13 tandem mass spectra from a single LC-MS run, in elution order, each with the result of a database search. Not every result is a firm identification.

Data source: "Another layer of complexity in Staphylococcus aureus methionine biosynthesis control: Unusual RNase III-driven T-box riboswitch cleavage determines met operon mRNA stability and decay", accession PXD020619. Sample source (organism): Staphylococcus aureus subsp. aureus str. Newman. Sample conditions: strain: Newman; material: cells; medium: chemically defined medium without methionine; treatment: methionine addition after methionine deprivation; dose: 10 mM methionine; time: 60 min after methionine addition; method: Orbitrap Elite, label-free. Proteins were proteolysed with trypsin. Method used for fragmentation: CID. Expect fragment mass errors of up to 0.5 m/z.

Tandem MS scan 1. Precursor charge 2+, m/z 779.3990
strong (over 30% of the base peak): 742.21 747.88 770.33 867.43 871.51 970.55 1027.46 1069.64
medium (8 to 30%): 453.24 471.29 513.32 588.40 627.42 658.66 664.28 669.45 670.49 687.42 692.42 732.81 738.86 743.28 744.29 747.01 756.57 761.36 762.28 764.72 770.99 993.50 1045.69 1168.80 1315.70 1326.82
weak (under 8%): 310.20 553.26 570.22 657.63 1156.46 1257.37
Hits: unassigned
Observed mass: 1556.783 Da

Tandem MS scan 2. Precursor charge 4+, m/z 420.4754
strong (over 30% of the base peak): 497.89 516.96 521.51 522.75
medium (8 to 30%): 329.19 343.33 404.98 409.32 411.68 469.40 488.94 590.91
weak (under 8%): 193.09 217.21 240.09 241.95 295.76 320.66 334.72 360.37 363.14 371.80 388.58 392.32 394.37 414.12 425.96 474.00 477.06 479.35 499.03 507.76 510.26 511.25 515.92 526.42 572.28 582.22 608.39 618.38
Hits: {"IKEQWGSLEEFK(+57.02)K": 0.65, "IKEQWGSLEEFKK(+57.02)": 0.05, "another sequence or form": 0.30}
The site of the modification is ambiguous.
Observed mass: 1677.872 Da
Fragment assignments (best match):
343.33  b5++ or a3
371.80  b6++
469.40  y7++
479.35  y3
488.94  y8-H2O++
497.89  y8++
522.75  y12+++
590.91  y9++
608.39  y4

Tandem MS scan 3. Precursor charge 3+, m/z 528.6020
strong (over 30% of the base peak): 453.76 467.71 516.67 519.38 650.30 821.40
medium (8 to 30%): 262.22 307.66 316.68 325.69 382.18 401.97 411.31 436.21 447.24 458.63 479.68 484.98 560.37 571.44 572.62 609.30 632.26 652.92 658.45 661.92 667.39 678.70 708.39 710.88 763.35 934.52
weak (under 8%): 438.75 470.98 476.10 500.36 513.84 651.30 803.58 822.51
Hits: {"YSDKITLLN(+0.98)GTDSR": 0.70, "another sequence or form": 0.30}
Observed mass: 1582.784 Da
Fragment assignments:
262.22  y2
325.69  y6++
382.18  y7++
411.31  b7++
438.75  y8++
467.71  b8++
476.10  b4-H2O
632.26  y6-H2O
650.30  y6
651.30  y6 iso1
652.92  b12-H2O++
658.45  y12-H2O++
661.92  b12++
667.39  y12++
708.39  b6
710.88  y13++
763.35  y7
803.58  b7-H2O
821.40  b7
822.51  b7 iso1
934.52  b8

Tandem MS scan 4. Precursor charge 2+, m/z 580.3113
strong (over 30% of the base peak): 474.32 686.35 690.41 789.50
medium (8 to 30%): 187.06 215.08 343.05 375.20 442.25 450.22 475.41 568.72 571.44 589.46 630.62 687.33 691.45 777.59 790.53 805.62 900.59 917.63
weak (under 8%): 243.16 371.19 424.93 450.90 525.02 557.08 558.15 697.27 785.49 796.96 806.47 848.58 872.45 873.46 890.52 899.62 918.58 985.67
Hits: no peptide assigned
Observed mass: 1158.608 Da

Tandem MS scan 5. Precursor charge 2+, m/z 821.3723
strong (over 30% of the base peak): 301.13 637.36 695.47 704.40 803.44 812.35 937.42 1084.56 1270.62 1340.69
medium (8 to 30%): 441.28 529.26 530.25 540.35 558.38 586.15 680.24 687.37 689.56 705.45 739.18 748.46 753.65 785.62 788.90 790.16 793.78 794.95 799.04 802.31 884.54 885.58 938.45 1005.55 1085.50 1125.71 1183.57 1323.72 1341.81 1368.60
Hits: {"FSHSVFN(+0.98)GQPDFMK": 0.75, "FSHSVFNGQ(+0.98)PDFMK": 0.20}
The site of the modification is ambiguous.
From protein: Acetolactate synthase (ilvB, A0A0H3K9N7); Organism: Staphylococcus aureus; Observed mass: 1640.730 Da
Fragment assignments (best match):
441.28  b4-H2O
540.35  y4 or b5-H2O
558.38  b5
637.36  y5
687.37  b6-H2O
695.47  y12-H2O++
704.40  y12++
705.45  b6
803.44  b7-NH3
812.35  p-H2O++
937.42  y8
938.45  y8 iso1
1005.55  b9
1084.56  y9
1183.57  y10
1270.62  y11

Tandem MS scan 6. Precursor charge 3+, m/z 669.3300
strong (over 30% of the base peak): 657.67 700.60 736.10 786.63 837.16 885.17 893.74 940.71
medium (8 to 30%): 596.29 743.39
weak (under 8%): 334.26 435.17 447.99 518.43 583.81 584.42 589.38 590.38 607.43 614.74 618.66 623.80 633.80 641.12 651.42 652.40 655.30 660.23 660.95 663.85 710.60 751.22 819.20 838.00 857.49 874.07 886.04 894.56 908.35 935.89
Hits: {"GYITTAYENVPLWH(+57.02)ER": 0.30, "GYITTAYENVPLWHE(+57.02)R": 0.05, "another sequence or form": 0.65}
The site of the modification is ambiguous.
Observed mass: 2004.968 Da
Fragment assignments (best match):
334.26  b3
435.17  b4
589.38  b6-H2O
596.29  y14+++ or b11-H2O++
607.43  b6
700.60  y10++
736.10  y11++
786.63  y12++
837.16  y13++
893.74  y14++

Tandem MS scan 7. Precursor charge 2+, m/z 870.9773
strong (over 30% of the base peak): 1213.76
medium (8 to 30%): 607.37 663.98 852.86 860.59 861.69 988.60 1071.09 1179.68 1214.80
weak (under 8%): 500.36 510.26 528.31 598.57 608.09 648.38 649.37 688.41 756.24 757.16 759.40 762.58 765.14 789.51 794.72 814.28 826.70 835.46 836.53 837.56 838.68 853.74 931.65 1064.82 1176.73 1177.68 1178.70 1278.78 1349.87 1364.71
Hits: {"LVN(+0.98)SLPQGATATDLALR": 0.95}
Chemical formula: C75H129N21O26; Bonds covered: 8 of 16; From protein: Aconitate hydratase A (acnA, P63433); Organism: Staphylococcus aureus; Observed mass: 1739.940 Da; Stretches of unproven order: L1-V2, N3-S4, P6-Q7, T12-R17
Fragment assignments:
500.36  a5
510.26  b5-H2O
528.31  b5
607.37  b6-H2O
663.98  y13++
688.41  y6
759.40  y7
765.14  y15++
860.59  y8
931.65  y9
988.60  y10
1213.76  y12
1214.80  y12 iso1
1364.71  b14-H2O

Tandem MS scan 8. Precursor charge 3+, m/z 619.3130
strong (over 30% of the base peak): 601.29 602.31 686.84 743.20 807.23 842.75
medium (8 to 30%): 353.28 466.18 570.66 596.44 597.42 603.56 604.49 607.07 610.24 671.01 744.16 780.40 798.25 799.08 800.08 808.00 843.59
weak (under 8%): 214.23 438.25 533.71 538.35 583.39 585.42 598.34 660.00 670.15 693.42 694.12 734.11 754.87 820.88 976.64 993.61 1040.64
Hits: {"LTSNWLM(+15.99)GGVNEYLNK selected as M+1": 0.75, "another sequence or form": 0.25}
Observed mass: 1854.917 Da (M+1 peak)
Fragment assignments:
538.35  b10++
570.66  y10++
660.00  b12++
780.40  y6
798.25  b14++
820.88  y14++
993.61  y9

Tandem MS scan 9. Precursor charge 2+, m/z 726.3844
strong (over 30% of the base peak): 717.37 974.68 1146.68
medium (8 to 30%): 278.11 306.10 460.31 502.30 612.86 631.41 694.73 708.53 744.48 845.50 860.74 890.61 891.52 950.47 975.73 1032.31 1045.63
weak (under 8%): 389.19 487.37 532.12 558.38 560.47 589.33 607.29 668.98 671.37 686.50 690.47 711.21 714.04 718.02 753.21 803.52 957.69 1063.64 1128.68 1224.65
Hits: {"(+57.02)-TFTAETLELLEK": 0.45, "another sequence or form": 0.55}
Observed mass: 1450.754 Da
Fragment assignments:
278.11  a2
306.10  b2
460.31  b4-H2O
502.30  y4
589.33  b5-H2O
607.29  b5
631.41  y5
690.47  b6-H2O
708.53  b6
717.37  p-H2O++
744.48  y6
803.52  b7-H2O
845.50  y7
950.47  b8
974.68  y8
975.73  y8 iso1
1045.63  y9
1063.64  b9
1128.68  y10-H2O
1146.68  y10

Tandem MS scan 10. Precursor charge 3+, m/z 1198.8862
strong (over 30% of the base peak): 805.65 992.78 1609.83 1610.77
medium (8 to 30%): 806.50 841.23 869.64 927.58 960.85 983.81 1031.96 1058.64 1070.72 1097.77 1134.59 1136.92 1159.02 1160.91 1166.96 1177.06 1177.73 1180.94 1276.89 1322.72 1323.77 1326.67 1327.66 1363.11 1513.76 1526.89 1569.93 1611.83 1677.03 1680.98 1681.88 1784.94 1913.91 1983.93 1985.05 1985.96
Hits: {"IKVN(+0.98)GGGC(+57.02)TGLTYGM(+15.99)GAEEAPGENDEVLEYFGLK selected as M+2": 0.55, "another sequence or form": 0.45}
Observed mass: 3593.637 Da (M+2 peak)
Fragment assignments:
805.65  y14++
841.23  y15++
869.64  y7
927.58  b10-H2O
992.78  b20++
1031.96  b21-H2O++
1058.64  b11
1097.77  y9
1160.91  y33+++
1322.72  b13
1323.77  b13 iso1
1326.67  y11
1327.66  y11 iso1
1526.89  b15
1609.83  y14
1610.77  y14 iso1
1680.98  y15
1983.93  b20

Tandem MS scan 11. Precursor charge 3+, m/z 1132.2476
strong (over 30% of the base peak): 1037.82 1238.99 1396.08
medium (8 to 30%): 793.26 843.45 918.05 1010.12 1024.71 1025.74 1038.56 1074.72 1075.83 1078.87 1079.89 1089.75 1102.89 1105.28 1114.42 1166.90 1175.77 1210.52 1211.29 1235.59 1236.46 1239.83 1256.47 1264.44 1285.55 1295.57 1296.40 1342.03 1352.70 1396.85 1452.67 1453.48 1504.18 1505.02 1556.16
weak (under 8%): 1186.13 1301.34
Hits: {"GATC(+57.02)TISNIGSAGGQ(+0.98)WFTPVINHPEVAILGIGR": 0.70, "GATC(+57.02)TISNIGSAGGQWFTPVIN(+0.98)HPEVAILGIGR": 0.10, "another sequence or form": 0.20}
The site of the modification is ambiguous.
Observed mass: 3393.721 Da
Fragment assignments (best match):
793.26  y15++
843.45  y16++
1010.12  y18++
1024.71  y10
1025.74  y10 iso1
1074.72  y19++
1089.75  y31+++
1186.13  b23++
1210.52  y23++
1238.99  y24++
1295.57  y25++
1352.70  y26++
1396.08  y27++
1452.67  y28++

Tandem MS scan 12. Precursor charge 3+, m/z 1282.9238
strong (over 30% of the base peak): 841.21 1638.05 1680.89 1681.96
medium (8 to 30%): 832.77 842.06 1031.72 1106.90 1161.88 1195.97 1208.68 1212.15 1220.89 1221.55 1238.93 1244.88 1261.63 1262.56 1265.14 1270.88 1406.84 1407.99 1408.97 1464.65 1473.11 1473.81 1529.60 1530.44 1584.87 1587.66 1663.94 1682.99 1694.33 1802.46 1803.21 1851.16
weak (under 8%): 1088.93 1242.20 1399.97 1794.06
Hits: {"DKSELTDIEYIVTQEN(+0.98)GTEPPFMNEYWNHFAK": 0.45, "DKSELTDIEYIVTQENGTEPPFMNEYWN(+0.98)HFAK": 0.10, "DKSELTDIEYIVTQENGTEPPFMN(+0.98)EYWNHFAK": 0.10, "another sequence or form": 0.35}
The site of the modification is ambiguous.
Observed mass: 3845.750 Da
Fragment assignments (best match):
841.21  y13++
1031.72  b9
1106.90  y18++
1208.68  y9
1212.15  y20-H2O++
1220.89  y20++
1244.88  y31+++
1261.63  y21-H2O++
1270.88  y21++
1406.84  b12
1408.97  y23++
1473.11  y24++
1529.60  y25++
1587.66  y26++
1638.05  y27++
1680.89  y13
1681.96  y13 iso1
1694.33  y28++
1802.46  y30++
1851.16  b31++

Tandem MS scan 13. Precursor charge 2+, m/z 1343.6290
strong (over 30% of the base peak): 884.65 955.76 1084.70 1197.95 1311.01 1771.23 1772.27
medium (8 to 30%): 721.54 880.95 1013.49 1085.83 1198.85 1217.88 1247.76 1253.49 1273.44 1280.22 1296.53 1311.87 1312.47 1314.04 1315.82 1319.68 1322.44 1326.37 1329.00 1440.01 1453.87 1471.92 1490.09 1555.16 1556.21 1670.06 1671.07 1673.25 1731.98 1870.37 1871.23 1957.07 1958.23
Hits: {"ESN(+0.98)GLIDSVTDDEILEAYQLMTTK": 0.75, "another sequence or form": 0.25}
Observed mass: 2685.243 Da
Fragment assignments:
721.54  y6
884.65  y7
955.76  y8
1084.70  y9
1085.83  y9 iso1
1197.95  y10
1198.85  y10 iso1
1247.76  b12
1311.01  y11
1311.87  y11 iso1
1440.01  y12
1471.92  b14-H2O
1490.09  b14
1555.16  y13
1556.21  y13 iso1
1670.06  y14
1671.07  y14 iso1
1731.98  b16
1771.23  y15
1772.27  y15 iso1
1870.37  y16
1871.23  y16 iso1
1957.07  y17
1958.23  y17 iso1